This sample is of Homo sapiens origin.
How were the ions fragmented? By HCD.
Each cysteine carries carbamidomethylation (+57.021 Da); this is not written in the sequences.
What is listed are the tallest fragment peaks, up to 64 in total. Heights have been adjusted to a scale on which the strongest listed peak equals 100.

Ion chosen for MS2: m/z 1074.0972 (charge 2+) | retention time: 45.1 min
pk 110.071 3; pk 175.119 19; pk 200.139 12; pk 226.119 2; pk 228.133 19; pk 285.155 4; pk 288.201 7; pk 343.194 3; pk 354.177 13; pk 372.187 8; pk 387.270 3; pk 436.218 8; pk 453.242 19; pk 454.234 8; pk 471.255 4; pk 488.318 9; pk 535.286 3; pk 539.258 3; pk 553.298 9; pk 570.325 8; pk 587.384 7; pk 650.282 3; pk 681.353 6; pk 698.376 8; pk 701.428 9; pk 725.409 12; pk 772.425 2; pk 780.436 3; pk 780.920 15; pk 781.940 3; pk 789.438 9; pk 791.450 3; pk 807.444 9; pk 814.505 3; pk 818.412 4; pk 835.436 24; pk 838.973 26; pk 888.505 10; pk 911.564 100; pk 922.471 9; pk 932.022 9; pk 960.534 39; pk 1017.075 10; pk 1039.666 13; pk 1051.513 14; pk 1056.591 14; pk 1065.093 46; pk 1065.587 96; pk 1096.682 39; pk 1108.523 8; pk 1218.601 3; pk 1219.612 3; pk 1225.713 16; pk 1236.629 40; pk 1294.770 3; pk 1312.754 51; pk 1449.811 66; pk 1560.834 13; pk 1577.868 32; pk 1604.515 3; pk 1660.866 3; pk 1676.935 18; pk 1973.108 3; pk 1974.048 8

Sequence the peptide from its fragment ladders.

The precursor m/z of 1074.0972 at charge 2+ translates to a neutral mass of 2146.180 Da.

From the C-terminus, the y series, with water plus one proton (19.018) as its origin:
y1 175.119: +156.101 = R
y2 288.201: +113.082 = L/I
y3 387.270: +99.069 = V
y4 488.318: +101.048 = T
y5 587.384: +99.066 = V
y6 701.428: +114.044 = N
y7 814.505: +113.077 = L/I
y8 911.564: +97.059 = P
y9 1039.666: +128.102 = K
y10 1096.682: +57.016 = G
y11 1225.713: +129.031 = E
y12 1312.754: +87.041 = S
y13 1449.811: +137.057 = H
y14 1577.868: +128.057 = Q
y15 1676.935: +99.067 = V
Subtract the last y ion from the whole peptide (MH+): 470.25 = an unread stretch

b series, N-terminal residue first, counted from a proton (1.007):
b2 228.133: +227.126 = a gap that fits A + R, or L/I + N, or Q + V (order open)
b3 285.155: +57.022 = G
b4 372.187: +87.032 = S
b5 471.255: +99.068 = V
b6 570.325: +99.070 = V
b7 698.376: +128.051 = Q
b8 835.436: +137.060 = H
b9 922.471: +87.035 = S
b10 1051.513: +129.042 = E
b12 1236.629: +185.116 = a gap that fits G + K (order open)

From these steps alone: [gap 227.126]GSVVQHSEGKPLNVTVLR. L stands for leucine or isoleucine, which have the same mass.

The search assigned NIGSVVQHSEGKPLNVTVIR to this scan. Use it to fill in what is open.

Gap 227.126 -> NI (227.127)
Whole peptide: calculated 2146.186 Da, measured 2146.180.

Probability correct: 0.99
Peak assignments:
110.071 → immonium H
175.119 → y1
200.139 → a2
228.133 → b2
285.155 → b3
288.201 → y2
343.194 → internal GSVV
354.177 → b4-H2O
372.187 → b4
387.270 → y3
453.242 → b5-H2O
471.255 → b5
488.318 → y4
553.298 → b6-NH3
570.325 → b6
587.384 → y5
681.353 → b7-NH3
698.376 → b7
701.428 → y6
725.409 → y13++
780.436 → y14-H2O++
789.438 → y14++
807.444 → a8
814.505 → y7
818.412 → b8-NH3
835.436 → b8
838.973 → y15++
888.505 → y16++
911.564 → y8
922.471 → b9
932.022 → y17++
960.534 → y18++
1017.075 → y19++
1039.666 → y9
1051.513 → b10
1065.093 → parent-H2O++
1065.587 → parent-NH3++
1096.682 → y10
1219.612 → b12-NH3
1225.713 → y11
1236.629 → b12
1312.754 → y12
1449.811 → y13
1577.868 → y14
1676.935 → y15